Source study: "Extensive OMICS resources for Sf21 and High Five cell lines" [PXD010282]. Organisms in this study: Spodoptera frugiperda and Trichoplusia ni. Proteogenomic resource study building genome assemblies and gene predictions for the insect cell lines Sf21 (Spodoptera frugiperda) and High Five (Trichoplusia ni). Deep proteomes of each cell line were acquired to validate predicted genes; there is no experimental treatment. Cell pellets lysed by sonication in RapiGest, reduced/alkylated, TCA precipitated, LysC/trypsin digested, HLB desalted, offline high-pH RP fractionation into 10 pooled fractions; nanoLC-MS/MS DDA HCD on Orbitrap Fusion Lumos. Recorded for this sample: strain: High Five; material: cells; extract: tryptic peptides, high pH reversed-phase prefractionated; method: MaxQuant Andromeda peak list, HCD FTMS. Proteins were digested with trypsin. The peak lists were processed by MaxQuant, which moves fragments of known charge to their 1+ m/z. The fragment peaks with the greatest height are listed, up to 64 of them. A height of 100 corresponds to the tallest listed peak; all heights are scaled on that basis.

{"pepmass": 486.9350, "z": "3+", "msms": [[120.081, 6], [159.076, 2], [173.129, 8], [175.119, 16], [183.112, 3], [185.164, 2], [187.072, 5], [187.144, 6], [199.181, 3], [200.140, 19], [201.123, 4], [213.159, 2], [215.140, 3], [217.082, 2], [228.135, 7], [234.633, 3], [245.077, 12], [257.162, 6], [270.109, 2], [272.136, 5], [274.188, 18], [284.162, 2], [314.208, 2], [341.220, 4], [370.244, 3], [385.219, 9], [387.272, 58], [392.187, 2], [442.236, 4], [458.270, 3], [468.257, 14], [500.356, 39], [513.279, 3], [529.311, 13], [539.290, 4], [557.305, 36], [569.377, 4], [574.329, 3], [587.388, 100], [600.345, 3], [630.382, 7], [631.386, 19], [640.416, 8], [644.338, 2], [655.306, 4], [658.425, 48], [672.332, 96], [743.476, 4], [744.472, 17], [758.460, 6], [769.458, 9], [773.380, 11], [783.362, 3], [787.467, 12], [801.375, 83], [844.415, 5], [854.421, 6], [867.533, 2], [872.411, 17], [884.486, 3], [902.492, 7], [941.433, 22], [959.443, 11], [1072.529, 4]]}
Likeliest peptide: RDLTADEASLIVR
Chance of being right: 99%
Modified residues: none
Calculated mass: 1457.7838 Da
Bonds covered: 10 of 12
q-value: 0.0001
Labelled peaks: y5 at 587.388 | b6 at 672.332 | b7 at 801.375 | y3 at 387.272 | y6 at 658.425 | y4 at 500.356 | b5 at 557.305 | b9-H2O at 941.433 | y2 at 274.188 | b8 at 872.411 | y1 at 175.119 | b4-H2O at 468.257 | a5 at 529.311 | y7 at 787.467 | int. DE at 245.077 | a7 at 773.380 | b9 at 959.443 | b3 at 385.219 | y7-H2O at 769.458 | int. SL-CO at 173.129 | y6-H2O at 640.416 | y8 at 902.492 | y2-NH3 at 257.162 | int. LT-CO at 187.144 | a8 at 844.415 | int. AD at 187.072 | b2 at 272.136 | int. SL at 201.123 | b10 at 1072.529 | b5-H2O at 539.290 | y5-H2O at 569.377 | b6-NH3 at 655.306 | b7-H2O at 783.362 | b4-H2O(2+) at 234.633 | y8-H2O at 884.486 | int. LT at 215.140 | y3-NH3 at 370.244 | int. SL-H2O at 183.112 | a6 at 644.338 | b7-H2O(2+) at 392.187 | int. DE-CO at 217.082 | int. IV at 213.159 | int. AS at 159.076 | int. IV-CO at 185.164 | int. SLI at 314.208